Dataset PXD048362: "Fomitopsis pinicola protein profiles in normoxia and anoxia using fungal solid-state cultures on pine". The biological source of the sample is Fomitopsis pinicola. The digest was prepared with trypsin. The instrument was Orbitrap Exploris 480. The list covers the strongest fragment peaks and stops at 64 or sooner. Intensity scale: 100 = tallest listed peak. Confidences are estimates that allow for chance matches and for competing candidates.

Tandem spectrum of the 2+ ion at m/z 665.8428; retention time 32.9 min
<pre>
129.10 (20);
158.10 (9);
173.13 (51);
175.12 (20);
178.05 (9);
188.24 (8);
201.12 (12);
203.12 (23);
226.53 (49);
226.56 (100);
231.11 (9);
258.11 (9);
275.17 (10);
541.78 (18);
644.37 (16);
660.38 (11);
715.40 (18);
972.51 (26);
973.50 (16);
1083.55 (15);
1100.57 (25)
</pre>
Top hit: MVQEQALVQER [99%]
PTMs: none
Molecular formula: C55H95N17O19S
Calculated monoisotopic mass: 1329.6711 Da
Precursor mass error: -0.0 ppm
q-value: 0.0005
Precursor neutral mass: 1329.671 Da
What each peak is: 175.12 (y1), 644.37 (y5), 715.40 (y6), 972.51 (y8), 1100.57 (y9), 231.11 (b2), 1083.55 (y9-17), 541.78 (y9-18^2), 203.12 (a2)